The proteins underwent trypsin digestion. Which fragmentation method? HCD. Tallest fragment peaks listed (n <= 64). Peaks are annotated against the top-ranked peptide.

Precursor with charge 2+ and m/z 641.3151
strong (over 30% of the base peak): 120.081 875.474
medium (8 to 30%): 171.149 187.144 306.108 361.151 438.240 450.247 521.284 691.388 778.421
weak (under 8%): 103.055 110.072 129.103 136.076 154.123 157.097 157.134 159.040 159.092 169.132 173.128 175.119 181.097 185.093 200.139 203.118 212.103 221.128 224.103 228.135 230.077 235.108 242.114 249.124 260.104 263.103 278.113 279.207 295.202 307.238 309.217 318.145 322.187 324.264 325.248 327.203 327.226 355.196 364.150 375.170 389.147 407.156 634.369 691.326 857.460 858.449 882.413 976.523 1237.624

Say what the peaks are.
- Imm-F, 120.081
- int PS-CO, 157.097
- b1, 159.040
- y1, 175.119
- int PS, 185.093
- int FT-CO, 221.128
- int PSG-H2O, 224.103
- int PSG, 242.114
- int FT, 249.124
- a2, 278.113
- b2, 306.108
- y2, 322.187
- int PSGI, 355.196
- b3-H2O, 389.147
- b3, 407.156
- y9²⁺, 438.240
- y4, 450.247
- y5, 521.284
- y6, 634.369
- y7, 691.388
- y8, 778.421
- y9-H2O, 857.460
- y9-NH3, 858.449
- y9, 875.474
- y10, 976.523

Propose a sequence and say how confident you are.
(carb)-DFTPSGIAGAFR (probable)

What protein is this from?
ATP synthase F(0) complex subunit f, mitochondrial (Atp5mf, P56135), residues 28 to 39.

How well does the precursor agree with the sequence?
That is an error of +0.5 ppm, since the calculated m/z is 641.3148.

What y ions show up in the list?
y1, y2, y4, y5, y6, y7, y8, y9 and y10.

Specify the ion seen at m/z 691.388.
Ion y7 is the peak at m/z 691.388: the last 7 residues (GIAGAFR), charge 1+.